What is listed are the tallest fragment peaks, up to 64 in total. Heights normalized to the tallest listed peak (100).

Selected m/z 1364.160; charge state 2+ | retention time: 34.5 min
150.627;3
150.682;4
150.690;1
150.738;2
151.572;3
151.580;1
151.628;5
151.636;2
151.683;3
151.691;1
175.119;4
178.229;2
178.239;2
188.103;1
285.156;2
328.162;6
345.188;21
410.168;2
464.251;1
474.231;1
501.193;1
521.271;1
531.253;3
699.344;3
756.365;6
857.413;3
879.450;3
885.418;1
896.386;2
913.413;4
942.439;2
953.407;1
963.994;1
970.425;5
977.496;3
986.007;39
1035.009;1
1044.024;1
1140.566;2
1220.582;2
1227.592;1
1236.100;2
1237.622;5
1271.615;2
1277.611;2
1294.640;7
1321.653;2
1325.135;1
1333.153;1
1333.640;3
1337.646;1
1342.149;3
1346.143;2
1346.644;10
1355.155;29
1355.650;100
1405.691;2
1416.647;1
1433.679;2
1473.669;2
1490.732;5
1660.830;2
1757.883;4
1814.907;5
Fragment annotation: 175.119: y(1)+ +R; 345.188: y(3)+ +P[+15.9949]G; 474.231: y(4)+ +E; 531.253: y(5)+ +G; 699.344: y(7)+ +PA; 756.365: y(8)+ +G; 857.413: y(9)+ +T; 1140.566: y(12)+ +P[+15.9949]GL; 1237.622: y(13)+ +P; 1294.640: y(14)+ +G; 1660.830: y(18)+; 1757.883: y(19)+ +P; 879.450: y(19)++; 1814.907: y(20)+ +G; 986.007: y(21)++ +R; 1236.100: y(27)++; 1271.615: y(28)++ +A; 913.413: b(10)+; 1433.679: b(16)+; 328.162: y(3)-NH3+; 1220.582: y(13)-NH3+; 1277.611: y(14)-NH3+; 977.496: y(21)-NH3++; 1035.009: y(22)-NH3++; 1227.592: y(27)-NH3++; 410.168: b(5)-NH3+; 896.386: b(10)-NH3+; 953.407: b(11)-NH3+; 1416.647: b(16)-NH3+; 1473.669: b(17)-NH3+; 885.418: a(10)+; 1405.691: a(16)+; 1355.155: precursor-H2O++; 1355.650: precursor-NH3++; 464.251: int PP[+15.9949]GPV; 501.193: int P[+15.9949]GASGD; 521.271: int PP[+15.9949]GPVG
Proposed peptide: QGAP[+15.9949]GASGDRGPP[+15.9949]GPVGPP[+15.9949]GLTGPAGEP[+15.9949]GR (0.65) / anything else (0.35)
Precursor neutral mass: 2726.305 Da

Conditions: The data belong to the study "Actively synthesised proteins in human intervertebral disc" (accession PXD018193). The sample under study is from Homo sapiens. Experimental condition: material: nucleus pulposus; clinical group: adolescent idiopathic scoliosis (young, non-degenerated); treatment: ex vivo explant culture with heavy arginine and lysine in hypoxia (1% oxygen); time: 7 days; medium: arginine- and lysine-free alpha-MEM with 10% dialysed FBS, Arg6 and Lys4. The protease here was trypsin. Acquisition: HCD on Orbitrap Fusion Lumos.